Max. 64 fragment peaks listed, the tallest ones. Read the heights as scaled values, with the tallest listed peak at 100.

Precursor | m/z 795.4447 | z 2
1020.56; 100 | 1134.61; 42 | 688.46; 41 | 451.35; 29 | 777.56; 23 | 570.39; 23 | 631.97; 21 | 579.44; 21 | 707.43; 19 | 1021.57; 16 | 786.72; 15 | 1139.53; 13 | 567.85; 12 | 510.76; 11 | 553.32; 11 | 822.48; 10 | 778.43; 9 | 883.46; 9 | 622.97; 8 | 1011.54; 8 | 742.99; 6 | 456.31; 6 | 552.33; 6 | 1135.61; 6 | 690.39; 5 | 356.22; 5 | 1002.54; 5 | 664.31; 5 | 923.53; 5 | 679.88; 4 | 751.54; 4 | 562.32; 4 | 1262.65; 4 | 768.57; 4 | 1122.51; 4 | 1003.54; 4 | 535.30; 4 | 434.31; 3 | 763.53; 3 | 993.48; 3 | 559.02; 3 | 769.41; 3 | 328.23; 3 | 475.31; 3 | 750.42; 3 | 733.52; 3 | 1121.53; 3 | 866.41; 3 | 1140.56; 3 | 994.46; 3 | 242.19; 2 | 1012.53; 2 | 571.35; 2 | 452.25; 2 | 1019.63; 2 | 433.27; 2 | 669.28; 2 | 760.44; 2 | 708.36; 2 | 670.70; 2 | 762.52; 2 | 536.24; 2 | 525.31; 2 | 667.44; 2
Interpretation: TIIQNPTDQQK(tmtpro), 0.99
Modified residues: a TMTpro tag on K11; Elemental formula: C62[13C]7H117N17[15N]2O23; Monoisotopic mass: 1588.8745 Da; Explained intensity: 84%; Cleavages seen: 9 of 10; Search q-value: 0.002; Species: Homo sapiens; Measured neutral mass: 1588.875 Da; Residues whose order the peaks leave open: T1-I2
Marked peaks:
y6+ 1020.56
y7+ 1134.61
y9++ 688.46
y1+ 451.35
b5+ 570.39
y8++ 631.97
y2+ 579.44
y3+ 707.43
y6+ iso1 1021.57
p-H2O++ 786.72
b10+ 1139.53
y7++ 567.85
y6++ 510.76
b5-NH3+ 553.32
y4+ 822.48
b8+ 883.46
y8-H2O++ 622.97
b9+ 1011.54
b4+ 456.31
b5-H2O+ 552.33
y7+ iso1 1135.61
y3-NH3+ 690.39
y6-H2O+ 1002.54
y5+ 923.53
b7-NH3+ 751.54
y2-NH3+ 562.32
y8+ 1262.65
b7+ 768.57
b10-NH3+ 1122.51
y1-NH3+ 434.31
b9-H2O+ 993.48
b3+ 328.23
b7-H2O+ 750.42
b10-H2O+ 1121.53
b8-NH3+ 866.41
b10+ iso1 1140.56
b9+ iso1 1012.53
b5+ iso1 571.35
y1+ iso1 452.25
y1-H2O+ 433.27
y3+ iso1 708.36
b6+ 667.44

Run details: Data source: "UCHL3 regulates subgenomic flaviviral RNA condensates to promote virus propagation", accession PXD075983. Species of origin: Homo sapiens. Sample conditions: strain: HEK293; material: streptavidin pulldown of cell lysate; extract: biotinylated proteins (BASU proximity labelling, streptavidin enrichment); mixed conditions: ZIKV sfRNA-BoxB or control RNA motif, Zika virus or mock infection. Protease used: trypsin. The peptide ions were fragmented by CID; the mass spectrometer was Q Exactive HF. Fragment masses are of low resolution, good to about 0.5 m/z.